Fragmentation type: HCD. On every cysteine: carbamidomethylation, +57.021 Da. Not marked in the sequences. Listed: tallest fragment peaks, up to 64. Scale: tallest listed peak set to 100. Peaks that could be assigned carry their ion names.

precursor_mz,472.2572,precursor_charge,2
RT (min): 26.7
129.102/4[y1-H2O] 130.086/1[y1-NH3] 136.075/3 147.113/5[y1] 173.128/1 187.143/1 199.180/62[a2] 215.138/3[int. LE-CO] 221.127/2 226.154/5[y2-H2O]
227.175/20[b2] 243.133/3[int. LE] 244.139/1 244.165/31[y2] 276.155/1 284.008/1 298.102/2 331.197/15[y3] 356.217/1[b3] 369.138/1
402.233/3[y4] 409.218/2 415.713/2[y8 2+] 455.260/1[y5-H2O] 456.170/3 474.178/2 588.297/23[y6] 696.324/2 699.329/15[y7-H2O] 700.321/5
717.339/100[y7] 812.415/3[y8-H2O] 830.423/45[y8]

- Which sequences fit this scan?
  #1 ILEDAASPK, probability 99%

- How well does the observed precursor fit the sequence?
  The calculated m/z is 472.2584, so the error is -2.5 ppm.

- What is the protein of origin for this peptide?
  TGF-beta receptor type-2 (TGFBR2, P37173), residues 112 to 120.

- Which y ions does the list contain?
  y1, y2, y3, y4, y6, y7 and y8.